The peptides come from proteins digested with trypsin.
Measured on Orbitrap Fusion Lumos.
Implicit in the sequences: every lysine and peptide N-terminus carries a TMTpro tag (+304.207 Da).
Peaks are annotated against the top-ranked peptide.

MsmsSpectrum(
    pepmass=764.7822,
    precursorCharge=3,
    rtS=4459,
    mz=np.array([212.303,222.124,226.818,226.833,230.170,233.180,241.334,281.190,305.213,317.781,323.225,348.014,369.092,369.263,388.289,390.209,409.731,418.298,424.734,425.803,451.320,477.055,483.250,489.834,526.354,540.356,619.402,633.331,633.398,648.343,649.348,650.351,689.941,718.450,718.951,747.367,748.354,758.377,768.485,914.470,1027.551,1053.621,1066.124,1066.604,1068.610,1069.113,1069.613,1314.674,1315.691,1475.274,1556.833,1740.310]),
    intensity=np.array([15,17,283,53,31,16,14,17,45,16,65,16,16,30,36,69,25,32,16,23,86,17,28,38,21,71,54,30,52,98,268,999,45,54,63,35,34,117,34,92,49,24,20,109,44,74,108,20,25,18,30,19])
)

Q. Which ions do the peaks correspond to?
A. 390.209 y3 +QSR | 758.377 y7 | 914.470 y9 +GV | 1027.551 y10 +I | 1314.674 y12 +TW | 369.263 b1++ +K | 425.803 b2++ +L | 489.834 b3++ +Q | 540.356 b4++ +T | 633.398 b5++ +W | 689.941 b6++ +I | 718.450 b7++ +G | 305.213 cleaved tag | 718.951 b7++ M+1

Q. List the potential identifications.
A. {"KLQTWIGVPGVDQSR": 0.99}

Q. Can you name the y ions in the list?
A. y3, y7, y9, y10 and y12.

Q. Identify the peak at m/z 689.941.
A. m/z: 689.941 | Ion: b6++ | Description: the first 6 residues (KLQTWI), charge 2+

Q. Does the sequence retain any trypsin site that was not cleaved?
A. 1 found, after K1.

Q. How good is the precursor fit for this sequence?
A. That is an error of 0.0 ppm, since the calculated m/z is 764.7822.